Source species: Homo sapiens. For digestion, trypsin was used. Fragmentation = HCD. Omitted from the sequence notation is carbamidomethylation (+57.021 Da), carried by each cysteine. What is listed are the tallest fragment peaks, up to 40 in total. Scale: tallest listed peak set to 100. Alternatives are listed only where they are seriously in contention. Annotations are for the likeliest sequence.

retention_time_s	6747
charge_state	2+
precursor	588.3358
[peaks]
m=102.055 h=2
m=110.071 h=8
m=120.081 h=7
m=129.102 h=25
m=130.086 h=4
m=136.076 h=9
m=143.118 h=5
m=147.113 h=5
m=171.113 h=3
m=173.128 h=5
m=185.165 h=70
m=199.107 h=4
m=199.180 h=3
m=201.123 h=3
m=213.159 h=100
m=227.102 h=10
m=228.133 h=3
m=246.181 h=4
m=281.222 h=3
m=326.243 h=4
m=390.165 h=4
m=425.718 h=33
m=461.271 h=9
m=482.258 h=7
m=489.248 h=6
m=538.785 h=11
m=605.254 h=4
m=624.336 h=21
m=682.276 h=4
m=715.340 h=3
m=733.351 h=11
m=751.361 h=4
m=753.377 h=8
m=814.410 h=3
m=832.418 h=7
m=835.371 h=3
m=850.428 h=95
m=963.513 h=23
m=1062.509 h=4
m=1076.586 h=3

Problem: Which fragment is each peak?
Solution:
ion	m/z
immonium E	102.055
immonium Y	136.076
a2	185.165
internal PE-CO	199.107
b2	213.159
internal PE	227.102
y2	246.181
b3	326.243
internal PEY	390.165
y8^2+	425.718
y5	461.271
y9^2+	482.258
internal PEYGGT	605.254
y6	624.336
y7	753.377
y8-H2O	832.418
y8	850.428
y9	963.513

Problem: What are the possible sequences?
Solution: VLLPEYGGTKV
Conf.: 99%

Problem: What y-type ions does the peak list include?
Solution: y2, y5, y6, y7, y8 and y9.